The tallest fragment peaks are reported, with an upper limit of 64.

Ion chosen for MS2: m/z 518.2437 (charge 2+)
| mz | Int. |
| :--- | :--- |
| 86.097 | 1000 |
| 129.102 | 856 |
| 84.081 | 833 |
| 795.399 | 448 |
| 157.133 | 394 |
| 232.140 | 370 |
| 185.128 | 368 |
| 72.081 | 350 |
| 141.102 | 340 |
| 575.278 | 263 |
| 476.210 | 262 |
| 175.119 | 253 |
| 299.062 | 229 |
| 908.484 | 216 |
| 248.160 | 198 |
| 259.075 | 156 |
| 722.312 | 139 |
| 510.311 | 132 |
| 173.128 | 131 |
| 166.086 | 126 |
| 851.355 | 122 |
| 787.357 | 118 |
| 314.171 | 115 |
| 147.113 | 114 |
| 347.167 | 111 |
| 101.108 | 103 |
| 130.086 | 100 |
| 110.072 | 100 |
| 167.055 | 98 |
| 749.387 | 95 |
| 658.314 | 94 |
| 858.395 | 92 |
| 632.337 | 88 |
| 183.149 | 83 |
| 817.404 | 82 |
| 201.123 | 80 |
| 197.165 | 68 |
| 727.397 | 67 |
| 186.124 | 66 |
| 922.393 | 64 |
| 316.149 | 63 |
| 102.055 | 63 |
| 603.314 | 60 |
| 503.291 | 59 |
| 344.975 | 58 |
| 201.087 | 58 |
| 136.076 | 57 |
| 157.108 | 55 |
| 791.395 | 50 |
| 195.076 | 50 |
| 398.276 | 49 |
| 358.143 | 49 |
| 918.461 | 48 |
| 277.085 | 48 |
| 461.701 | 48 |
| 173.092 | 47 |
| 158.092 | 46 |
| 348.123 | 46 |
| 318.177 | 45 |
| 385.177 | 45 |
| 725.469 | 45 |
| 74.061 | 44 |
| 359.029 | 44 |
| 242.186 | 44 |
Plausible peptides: {"LAEM[Oxidation]VEDGR": "almost certain"}
Theoretical neutral mass: 1034.4703 Da
Backbone bonds with an ion: 8 of 8
Fragment assignments:
ion	m/z
imm. L/I	86.097
a2	157.133
y2	232.140
b2	185.128
imm. V	72.081
y5	575.278
y4	476.210
y1	175.119
y6	722.312
y7	851.355
y7-CH4SO	787.357
b3	314.171
y3	347.167
y6-CH4SO	658.314
y8-CH4SO	858.395
y8	922.393
imm. E	102.055
y1-H2O	157.108
y8^2+	461.701
y1-NH3	158.092
internal AEM[Oxidation]	348.123
Likely co-fragmented peptide: KLYETVQR (2+), giving b2 242.186, y4 503.291, y5 632.337, y6 795.399, y7 908.484

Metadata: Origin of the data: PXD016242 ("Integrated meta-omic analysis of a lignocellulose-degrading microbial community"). Proteins were cut into peptides with trypsin. The peptide ions were fragmented by HCD; the mass spectrometer was Q Exactive.